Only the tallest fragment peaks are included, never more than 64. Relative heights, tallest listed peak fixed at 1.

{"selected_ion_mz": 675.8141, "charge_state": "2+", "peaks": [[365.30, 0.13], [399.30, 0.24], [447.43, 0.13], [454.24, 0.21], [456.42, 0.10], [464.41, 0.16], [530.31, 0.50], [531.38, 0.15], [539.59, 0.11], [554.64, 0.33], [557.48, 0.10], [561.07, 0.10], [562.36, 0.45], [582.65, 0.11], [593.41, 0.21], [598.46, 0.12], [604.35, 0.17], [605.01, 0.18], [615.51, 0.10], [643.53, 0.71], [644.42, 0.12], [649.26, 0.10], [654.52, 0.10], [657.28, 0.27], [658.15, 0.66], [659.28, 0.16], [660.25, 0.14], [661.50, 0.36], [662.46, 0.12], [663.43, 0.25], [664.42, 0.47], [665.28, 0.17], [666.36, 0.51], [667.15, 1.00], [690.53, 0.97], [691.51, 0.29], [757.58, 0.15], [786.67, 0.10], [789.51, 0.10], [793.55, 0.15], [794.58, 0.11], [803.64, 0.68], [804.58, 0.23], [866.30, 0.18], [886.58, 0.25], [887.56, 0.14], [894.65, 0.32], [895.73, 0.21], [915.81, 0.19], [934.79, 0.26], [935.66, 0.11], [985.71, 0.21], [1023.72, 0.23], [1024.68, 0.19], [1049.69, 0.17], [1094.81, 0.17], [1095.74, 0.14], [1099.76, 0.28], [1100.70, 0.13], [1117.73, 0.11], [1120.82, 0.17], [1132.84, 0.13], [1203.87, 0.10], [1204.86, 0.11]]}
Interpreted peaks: {"447.43": "y4", "562.36": "y5 +D", "690.53": "y6 +Q", "803.64": "y7 +I", "934.79": "y8 +M", "1049.69": "y9 +D", "1120.82": "y10 +A", "561.07": "y10++", "661.50": "b6", "789.51": "b7 +Q", "1117.73": "b10 +DNV", "399.30": "b4-H2O", "530.31": "b5-H2O", "643.53": "b6-H2O", "886.58": "b8-H2O", "667.15": "precursor-H2O++", "531.38": "b5-H2O isotope", "644.42": "b6-H2O isotope", "662.46": "b6 isotope", "691.51": "y6 isotope", "804.58": "y7 isotope", "935.66": "y8 isotope"}
Interpretation: ETADMIQDNVSK [0.99]
Molecular formula: C54H91N15O23S
Calculated mass: 1349.6133 Da
Precursor mass error: +0.3 ppm
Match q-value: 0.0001
Source protein: V-type proton ATPase subunit C (SELMODRAFT_111716, D8S9Y0)
Organism: Selaginella moellendorffii

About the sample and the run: Species of origin: Selaginella moellendorffii. Proteolytic enzyme: trypsin. Instrument used: Orbitrap Fusion Lumos. MS2 resolution: low (0.5 m/z tolerance).